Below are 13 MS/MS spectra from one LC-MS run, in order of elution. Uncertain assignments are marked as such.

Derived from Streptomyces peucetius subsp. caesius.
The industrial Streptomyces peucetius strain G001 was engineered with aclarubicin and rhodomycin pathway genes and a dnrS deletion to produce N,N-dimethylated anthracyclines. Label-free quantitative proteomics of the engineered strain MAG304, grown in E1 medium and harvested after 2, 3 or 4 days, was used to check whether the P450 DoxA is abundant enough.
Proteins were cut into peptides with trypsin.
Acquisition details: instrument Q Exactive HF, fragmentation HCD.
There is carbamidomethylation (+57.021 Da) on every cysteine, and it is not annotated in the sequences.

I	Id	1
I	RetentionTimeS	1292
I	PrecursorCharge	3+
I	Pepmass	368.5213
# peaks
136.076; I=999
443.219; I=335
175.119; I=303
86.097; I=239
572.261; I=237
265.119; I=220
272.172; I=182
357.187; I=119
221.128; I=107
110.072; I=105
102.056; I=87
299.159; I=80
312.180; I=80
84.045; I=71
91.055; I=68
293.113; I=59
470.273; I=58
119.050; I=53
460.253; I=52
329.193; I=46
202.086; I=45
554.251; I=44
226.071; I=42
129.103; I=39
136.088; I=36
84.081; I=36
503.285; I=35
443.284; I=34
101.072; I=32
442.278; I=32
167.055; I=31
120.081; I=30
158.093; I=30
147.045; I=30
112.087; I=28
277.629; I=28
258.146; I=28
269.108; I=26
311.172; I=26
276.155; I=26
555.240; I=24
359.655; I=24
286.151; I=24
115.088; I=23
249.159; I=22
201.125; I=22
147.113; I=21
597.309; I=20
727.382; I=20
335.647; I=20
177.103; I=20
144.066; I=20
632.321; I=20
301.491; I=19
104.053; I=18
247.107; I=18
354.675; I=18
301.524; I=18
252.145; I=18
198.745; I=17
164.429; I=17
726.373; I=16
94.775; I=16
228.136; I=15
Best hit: unknown
Observed mass: 1102.542 Da

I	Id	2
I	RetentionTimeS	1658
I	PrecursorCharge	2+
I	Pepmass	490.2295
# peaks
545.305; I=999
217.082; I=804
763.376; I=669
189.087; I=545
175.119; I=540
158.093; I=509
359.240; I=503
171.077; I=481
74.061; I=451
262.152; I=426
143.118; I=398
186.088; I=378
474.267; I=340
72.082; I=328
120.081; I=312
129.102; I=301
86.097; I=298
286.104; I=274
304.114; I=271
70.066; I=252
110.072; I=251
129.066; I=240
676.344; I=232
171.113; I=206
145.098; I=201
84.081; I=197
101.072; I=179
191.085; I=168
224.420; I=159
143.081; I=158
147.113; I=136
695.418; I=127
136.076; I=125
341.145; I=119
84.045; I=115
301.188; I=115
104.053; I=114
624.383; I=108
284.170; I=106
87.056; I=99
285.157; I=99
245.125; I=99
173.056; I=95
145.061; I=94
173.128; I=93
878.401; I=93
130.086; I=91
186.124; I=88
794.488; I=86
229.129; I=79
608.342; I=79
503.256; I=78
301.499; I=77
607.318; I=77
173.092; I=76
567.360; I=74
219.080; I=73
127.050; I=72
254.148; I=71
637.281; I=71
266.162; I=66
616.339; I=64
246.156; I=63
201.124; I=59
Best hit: unassigned
Observed mass: 978.444 Da

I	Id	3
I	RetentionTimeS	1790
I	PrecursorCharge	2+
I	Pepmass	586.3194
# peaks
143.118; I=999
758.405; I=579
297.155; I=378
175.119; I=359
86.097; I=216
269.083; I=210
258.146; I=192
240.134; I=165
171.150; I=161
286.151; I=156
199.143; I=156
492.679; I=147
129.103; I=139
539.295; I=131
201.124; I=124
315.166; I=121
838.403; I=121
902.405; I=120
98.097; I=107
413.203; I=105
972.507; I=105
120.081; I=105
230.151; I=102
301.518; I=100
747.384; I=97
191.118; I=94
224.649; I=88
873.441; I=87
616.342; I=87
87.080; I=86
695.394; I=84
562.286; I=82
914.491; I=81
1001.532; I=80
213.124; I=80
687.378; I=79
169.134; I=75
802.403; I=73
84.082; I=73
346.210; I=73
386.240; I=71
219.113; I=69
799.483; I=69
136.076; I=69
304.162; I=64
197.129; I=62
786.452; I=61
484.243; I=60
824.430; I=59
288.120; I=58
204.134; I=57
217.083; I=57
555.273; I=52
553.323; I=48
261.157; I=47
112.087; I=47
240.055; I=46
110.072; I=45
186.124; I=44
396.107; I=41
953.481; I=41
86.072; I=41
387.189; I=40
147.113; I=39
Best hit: no reliable match
Observed mass: 1170.624 Da

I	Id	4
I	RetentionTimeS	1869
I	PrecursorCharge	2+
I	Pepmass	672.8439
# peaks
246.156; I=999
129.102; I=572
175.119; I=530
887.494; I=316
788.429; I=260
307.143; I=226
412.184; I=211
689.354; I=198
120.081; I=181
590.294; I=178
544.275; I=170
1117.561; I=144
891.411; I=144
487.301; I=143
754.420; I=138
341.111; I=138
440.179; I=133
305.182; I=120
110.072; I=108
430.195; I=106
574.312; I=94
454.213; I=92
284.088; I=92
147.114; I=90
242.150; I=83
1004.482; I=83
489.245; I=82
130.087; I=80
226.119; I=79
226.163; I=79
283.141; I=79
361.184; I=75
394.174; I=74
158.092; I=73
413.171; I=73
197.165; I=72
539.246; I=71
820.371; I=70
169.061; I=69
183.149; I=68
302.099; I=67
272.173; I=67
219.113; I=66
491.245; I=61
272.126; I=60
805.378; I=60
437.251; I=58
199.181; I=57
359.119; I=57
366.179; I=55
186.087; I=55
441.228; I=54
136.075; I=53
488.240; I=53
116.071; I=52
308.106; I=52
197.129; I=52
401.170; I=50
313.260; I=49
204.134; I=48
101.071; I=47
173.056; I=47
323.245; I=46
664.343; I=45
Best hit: no confident match
Observed mass: 1343.673 Da

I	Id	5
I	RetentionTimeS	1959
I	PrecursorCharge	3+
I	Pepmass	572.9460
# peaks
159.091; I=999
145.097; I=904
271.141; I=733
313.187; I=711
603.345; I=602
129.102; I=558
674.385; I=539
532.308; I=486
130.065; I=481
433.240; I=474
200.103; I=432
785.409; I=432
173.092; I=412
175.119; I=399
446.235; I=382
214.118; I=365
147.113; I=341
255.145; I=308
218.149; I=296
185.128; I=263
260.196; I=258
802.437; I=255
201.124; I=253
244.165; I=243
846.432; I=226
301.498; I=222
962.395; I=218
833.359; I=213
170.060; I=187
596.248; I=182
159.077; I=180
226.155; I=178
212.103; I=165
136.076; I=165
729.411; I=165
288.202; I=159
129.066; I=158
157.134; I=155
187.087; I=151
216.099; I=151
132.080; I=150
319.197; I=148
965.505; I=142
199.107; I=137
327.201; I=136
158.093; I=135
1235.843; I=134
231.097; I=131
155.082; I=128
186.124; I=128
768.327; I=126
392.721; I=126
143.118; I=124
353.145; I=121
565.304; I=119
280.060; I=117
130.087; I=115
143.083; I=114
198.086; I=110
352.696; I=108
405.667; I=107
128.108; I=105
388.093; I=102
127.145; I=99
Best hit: no reliable match
Observed mass: 1715.816 Da

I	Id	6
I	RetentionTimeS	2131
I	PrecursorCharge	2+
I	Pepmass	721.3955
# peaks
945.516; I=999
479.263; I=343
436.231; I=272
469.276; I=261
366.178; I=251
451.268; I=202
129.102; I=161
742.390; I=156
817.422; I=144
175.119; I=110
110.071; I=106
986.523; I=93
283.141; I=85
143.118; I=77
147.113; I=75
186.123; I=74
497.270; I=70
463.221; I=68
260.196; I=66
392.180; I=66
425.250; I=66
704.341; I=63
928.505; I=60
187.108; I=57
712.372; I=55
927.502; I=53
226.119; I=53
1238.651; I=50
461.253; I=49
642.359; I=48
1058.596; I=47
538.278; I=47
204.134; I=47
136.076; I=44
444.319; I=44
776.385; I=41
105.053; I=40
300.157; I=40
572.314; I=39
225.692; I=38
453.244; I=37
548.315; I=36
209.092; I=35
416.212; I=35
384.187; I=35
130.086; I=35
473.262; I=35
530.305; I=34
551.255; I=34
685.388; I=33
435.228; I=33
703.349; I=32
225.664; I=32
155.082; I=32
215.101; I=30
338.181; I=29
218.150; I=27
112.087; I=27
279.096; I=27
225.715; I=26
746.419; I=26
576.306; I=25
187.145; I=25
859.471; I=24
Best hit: no peptide assigned
Observed mass: 1440.776 Da

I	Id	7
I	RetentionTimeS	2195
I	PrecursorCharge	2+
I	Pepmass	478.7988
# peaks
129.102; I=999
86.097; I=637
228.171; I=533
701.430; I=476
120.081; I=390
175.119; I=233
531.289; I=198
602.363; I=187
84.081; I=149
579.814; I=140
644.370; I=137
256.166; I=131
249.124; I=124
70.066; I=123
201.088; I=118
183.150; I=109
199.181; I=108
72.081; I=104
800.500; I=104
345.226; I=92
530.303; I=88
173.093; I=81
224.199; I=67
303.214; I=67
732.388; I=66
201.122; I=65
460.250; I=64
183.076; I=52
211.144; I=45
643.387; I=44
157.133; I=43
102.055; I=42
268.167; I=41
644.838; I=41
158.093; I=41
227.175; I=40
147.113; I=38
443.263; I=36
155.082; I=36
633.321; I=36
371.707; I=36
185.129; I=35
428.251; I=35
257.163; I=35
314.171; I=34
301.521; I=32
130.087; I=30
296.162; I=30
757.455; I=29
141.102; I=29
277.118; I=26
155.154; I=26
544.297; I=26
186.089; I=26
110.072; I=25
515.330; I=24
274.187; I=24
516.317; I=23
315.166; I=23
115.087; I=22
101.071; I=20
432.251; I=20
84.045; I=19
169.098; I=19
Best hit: IAKLQIDR
Chance of being right: 40%
Other contenders: none
Observed mass: 955.583 Da
Ions assigned: 86.097 is immonium L/I, 175.119 is y1, 531.289 is y4, 84.081 is immonium K-NH3, 644.370 is y5, 157.133 is a2, 158.093 is y1-NH3, 185.129 is b2, 314.171 is y5-NH3++, 101.071 is immonium Q, 84.045 is immonium Q-NH3

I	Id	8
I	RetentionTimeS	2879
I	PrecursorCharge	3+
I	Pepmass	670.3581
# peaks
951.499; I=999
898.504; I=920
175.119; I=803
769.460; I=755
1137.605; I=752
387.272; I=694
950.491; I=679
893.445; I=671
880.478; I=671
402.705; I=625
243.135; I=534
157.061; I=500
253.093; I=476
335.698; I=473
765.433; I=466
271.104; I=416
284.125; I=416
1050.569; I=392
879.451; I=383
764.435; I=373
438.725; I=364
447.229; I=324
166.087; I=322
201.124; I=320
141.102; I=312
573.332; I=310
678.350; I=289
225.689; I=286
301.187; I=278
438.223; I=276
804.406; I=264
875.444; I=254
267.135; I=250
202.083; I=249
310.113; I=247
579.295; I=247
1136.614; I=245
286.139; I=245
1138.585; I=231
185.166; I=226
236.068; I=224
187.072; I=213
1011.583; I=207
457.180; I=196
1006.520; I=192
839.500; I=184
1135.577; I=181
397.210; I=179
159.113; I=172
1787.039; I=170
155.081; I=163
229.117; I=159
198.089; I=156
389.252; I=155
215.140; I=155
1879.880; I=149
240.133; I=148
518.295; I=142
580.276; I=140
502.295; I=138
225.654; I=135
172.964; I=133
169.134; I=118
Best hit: no reliable match
Observed mass: 2008.052 Da

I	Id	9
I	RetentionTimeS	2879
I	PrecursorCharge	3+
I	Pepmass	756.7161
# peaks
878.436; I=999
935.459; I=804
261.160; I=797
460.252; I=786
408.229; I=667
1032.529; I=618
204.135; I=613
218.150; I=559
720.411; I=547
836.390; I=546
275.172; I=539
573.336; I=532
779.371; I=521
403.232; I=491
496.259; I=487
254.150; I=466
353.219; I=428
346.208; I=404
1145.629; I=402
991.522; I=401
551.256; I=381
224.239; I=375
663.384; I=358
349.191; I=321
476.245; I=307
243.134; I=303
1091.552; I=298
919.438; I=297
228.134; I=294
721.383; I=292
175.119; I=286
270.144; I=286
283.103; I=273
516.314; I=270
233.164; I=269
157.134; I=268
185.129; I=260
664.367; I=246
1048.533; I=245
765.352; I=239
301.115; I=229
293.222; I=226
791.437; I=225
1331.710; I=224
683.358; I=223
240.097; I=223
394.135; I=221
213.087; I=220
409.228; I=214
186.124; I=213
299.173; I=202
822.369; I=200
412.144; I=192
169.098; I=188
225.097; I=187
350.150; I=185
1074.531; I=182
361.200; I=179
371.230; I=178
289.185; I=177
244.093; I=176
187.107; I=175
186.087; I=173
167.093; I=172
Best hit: unknown
Observed mass: 2267.126 Da

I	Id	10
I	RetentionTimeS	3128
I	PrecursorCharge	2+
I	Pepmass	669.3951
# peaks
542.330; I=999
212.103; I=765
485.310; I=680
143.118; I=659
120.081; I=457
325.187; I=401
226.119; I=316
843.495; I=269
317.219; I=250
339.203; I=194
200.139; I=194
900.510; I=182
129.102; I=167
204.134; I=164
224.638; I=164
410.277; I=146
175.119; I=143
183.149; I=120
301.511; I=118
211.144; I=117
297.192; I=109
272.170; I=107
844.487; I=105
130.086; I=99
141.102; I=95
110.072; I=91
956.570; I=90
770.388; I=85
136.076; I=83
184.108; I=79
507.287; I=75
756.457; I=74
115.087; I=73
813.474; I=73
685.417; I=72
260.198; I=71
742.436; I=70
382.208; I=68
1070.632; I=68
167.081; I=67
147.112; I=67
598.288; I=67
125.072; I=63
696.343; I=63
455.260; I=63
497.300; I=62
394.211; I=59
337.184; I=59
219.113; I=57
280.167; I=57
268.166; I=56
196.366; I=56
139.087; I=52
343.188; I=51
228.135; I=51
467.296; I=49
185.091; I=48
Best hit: unknown
Observed mass: 1336.776 Da

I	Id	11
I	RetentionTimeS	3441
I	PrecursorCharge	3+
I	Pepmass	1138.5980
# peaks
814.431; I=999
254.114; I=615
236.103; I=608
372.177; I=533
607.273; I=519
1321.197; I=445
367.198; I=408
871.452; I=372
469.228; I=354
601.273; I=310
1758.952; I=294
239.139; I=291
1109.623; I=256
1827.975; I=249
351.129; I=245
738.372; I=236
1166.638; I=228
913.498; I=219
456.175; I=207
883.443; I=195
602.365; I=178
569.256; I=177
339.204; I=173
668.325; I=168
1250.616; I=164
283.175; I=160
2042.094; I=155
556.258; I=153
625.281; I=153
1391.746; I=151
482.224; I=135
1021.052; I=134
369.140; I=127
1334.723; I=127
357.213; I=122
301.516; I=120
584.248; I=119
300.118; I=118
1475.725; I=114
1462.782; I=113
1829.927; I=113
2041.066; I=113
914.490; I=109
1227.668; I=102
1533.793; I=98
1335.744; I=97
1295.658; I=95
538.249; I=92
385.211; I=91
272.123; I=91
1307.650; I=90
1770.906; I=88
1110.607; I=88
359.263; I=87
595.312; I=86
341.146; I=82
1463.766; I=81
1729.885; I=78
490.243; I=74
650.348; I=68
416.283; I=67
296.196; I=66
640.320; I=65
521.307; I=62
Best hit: unassigned
Observed mass: 3412.772 Da

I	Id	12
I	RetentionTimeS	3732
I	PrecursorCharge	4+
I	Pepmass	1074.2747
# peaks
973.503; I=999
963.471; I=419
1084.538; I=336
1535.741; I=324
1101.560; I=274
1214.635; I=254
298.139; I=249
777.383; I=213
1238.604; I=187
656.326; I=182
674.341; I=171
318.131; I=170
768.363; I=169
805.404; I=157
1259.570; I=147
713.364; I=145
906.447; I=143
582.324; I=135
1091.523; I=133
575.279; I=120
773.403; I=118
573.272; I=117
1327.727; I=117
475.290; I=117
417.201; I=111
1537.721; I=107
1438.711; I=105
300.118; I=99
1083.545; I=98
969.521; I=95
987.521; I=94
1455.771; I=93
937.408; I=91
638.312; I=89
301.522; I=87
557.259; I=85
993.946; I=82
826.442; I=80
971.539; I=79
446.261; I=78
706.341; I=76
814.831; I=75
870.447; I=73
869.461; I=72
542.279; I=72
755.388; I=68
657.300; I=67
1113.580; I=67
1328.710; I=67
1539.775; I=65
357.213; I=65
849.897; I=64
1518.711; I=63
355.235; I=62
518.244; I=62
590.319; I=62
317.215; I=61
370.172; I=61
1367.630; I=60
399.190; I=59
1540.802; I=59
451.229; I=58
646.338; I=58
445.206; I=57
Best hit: TTDVTGVVTLPEGTEM(ox)VM(ox)PGDNTEMTVELIQPVAMEEGLK
Chance of being right: 30%
Other contenders: TTDVTGVVTLPEGTEM(ox)VMPGDNTEM(ox)TVELIQPVAMEEGLK - 30%; TTDVTGVVTLPEGTEMVM(ox)PGDNTEM(ox)TVELIQPVAMEEGLK - 25%
Observed mass: 4293.070 Da
Ions assigned (best match): 973.503 is y9, 1084.538 is y10-NH3, 1101.560 is y10, 1214.635 is y11, 777.383 is y7, 656.326 is b7-H2O, 674.341 is b7, 318.131 is b3, 773.403 is b8, 1327.727 is y12, 417.201 is b4, 300.118 is b3-H2O, 1083.545 is y10-H2O, 969.521 is b10-H2O, 987.521 is b10, 557.259 is b6-H2O, 446.261 is y4, 706.341 is y6, 542.279 is y10-H2O++, 755.388 is b8-H2O, 357.213 is int. VTGV, 355.235 is int. LIQ, 518.244 is b5, 317.215 is y3, 399.190 is b4-H2O, 646.338 is a7

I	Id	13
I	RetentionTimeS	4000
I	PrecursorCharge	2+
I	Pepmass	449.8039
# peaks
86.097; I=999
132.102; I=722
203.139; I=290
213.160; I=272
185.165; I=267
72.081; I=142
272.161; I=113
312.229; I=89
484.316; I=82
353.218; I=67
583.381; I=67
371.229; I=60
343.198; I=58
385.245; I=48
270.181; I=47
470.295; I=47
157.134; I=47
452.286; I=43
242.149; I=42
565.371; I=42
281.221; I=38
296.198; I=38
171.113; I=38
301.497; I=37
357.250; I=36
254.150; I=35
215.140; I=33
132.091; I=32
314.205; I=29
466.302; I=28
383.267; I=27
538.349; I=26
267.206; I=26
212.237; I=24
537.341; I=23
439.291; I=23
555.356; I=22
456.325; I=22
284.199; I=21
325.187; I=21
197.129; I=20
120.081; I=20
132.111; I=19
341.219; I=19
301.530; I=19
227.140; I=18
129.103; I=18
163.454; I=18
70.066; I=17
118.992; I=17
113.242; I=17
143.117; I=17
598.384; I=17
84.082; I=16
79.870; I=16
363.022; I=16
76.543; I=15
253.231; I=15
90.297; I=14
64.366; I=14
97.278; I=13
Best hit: VLVLTGLAL
Chance of being right: 60%
Other contenders: none
Observed mass: 897.593 Da
Ions assigned: 86.097 is immonium L/I, 132.102 is y1, 203.139 is y2, 213.160 is b2, 185.165 is a2, 72.081 is immonium V, 272.161 is int. LTG, 312.229 is b3, 583.381 is b6, 371.229 is int. VLTG, 343.198 is int. TGLA, 385.245 is int. LTGL, 242.149 is int. GLA, 565.371 is b6-H2O, 296.198 is int. VLT-H2O, 171.113 is int. GL, 254.150 is int. LTG-H2O, 215.140 is int. LT, 314.205 is int. VLT, 197.129 is int. LT-H2O, 143.117 is int. GL-CO